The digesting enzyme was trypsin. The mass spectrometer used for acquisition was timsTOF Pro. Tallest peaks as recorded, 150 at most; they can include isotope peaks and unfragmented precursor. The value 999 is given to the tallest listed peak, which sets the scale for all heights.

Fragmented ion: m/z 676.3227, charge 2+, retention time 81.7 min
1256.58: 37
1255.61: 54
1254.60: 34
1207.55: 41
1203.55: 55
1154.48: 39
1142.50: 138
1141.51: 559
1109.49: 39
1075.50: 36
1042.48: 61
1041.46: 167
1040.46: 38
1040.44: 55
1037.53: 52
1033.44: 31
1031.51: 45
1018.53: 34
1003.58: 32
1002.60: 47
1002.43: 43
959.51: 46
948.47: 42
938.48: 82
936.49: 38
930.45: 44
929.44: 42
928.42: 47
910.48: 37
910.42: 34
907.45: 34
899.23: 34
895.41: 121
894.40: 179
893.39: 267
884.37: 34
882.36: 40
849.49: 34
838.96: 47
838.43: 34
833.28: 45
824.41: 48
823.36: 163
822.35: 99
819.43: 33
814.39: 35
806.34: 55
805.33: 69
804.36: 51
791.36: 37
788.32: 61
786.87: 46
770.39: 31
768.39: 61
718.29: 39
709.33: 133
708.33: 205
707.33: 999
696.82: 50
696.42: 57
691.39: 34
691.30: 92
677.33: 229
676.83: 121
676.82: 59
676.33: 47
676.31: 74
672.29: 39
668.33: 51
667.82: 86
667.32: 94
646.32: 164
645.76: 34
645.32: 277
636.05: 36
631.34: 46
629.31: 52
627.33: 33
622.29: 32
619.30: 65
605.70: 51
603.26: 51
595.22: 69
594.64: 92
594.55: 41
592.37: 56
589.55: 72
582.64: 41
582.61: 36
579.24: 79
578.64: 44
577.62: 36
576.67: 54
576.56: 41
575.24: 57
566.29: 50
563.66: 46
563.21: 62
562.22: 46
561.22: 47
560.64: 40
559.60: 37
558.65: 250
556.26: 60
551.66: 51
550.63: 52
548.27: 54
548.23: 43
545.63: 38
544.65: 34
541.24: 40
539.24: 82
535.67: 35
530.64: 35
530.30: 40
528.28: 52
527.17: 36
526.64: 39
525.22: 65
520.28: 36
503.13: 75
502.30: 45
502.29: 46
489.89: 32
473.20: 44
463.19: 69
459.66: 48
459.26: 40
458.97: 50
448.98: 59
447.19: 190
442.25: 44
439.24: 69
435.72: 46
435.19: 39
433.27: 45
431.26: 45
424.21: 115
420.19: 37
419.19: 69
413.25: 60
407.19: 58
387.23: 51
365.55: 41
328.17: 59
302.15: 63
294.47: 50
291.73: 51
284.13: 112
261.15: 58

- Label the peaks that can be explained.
  424.21 -> y3 +YNK | 539.24 -> y4 +D | 707.33 -> y6 +PA | 822.35 -> y7 +D | 893.39 -> y8 +A | 1040.46 -> y9 +F | 1141.51 -> y10 +T | 1254.60 -> y11 +L | 459.26 -> b4 | 530.30 -> b5 +A | 645.32 -> b6 +D | 928.42 -> b9 +PAD | 407.19 -> y3-NH3 | 804.36 -> y7-H2O | 805.33 -> y7-NH3 | 619.30 -> y11-NH3++ | 910.42 -> b9-H2O | 667.32 -> precursor-H2O++ | 676.33 -> precursor++ | 561.22 -> PADYN internal | 667.82 -> precursor-H2O++ iso1 | 708.33 -> y6 iso1 | 709.33 -> y6 iso2 | 894.40 -> y8 iso1

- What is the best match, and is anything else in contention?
  PLTFADPADYNK
Assignment confidence: 99%

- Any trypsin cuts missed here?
  No, none.

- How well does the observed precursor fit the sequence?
  The calculated m/z is 676.3301, so the error is -10.9 ppm.

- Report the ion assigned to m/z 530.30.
  Ion: b5. m/z: 530.30. Corresponds to the first 5 residues (PLTFA), charge 1+.

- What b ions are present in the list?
  b4, b5, b6 and b9.